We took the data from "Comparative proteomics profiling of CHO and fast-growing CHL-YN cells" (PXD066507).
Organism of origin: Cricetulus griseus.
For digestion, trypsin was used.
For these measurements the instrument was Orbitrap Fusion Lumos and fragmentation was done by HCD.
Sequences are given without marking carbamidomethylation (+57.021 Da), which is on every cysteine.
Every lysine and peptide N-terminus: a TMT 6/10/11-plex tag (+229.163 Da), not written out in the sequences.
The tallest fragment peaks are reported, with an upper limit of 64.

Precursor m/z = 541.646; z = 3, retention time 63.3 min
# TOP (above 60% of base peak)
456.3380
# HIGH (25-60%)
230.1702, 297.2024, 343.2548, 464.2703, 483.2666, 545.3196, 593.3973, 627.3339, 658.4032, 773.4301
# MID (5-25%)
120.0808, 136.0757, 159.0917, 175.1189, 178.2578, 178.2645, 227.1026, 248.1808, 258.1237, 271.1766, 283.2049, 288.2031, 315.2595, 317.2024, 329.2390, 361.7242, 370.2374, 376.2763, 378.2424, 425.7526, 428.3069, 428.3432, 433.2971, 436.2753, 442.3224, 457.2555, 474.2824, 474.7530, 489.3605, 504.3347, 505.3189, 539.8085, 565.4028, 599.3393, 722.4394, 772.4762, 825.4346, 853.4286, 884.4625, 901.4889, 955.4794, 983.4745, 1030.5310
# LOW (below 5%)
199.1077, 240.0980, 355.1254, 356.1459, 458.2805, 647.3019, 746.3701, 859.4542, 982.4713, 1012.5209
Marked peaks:
m/z 159.0917: imm. W
m/z 175.1189: y1
m/z 230.1702: whole tag
m/z 258.1237: internal AW
m/z 271.1766: y2-NH3
m/z 288.2031: y2
m/z 297.2024: b3²⁺
m/z 315.2595: a1
m/z 343.2548: b1
m/z 361.7242: b4²⁺
m/z 425.7526: b5²⁺
m/z 428.3432: a2
m/z 456.3380: b2
m/z 457.2555: y3-NH3
m/z 474.2824: y3
m/z 474.7530: b6-NH3²⁺
m/z 483.2666: b6²⁺
m/z 539.8085: b7²⁺
m/z 545.3196: y4
m/z 565.4028: a3
m/z 593.3973: b3
m/z 658.4032: y5
m/z 722.4394: b4
m/z 773.4301: y6
m/z 884.4625: y7-NH3
m/z 901.4889: y7
m/z 1012.5209: y8-H2O
m/z 1030.5310: y8
Top hit: LIHEQDLAWLR - confident
Calculated monoisotopic mass: 1621.9143 Da
Matched intensity: 65%
From protein: 2'-deoxynucleoside 5'-phosphate N-hydrolase 1 (Dnph1, G3HYT5)
Protein positions: 64-74
Measured neutral mass: 1621.916 Da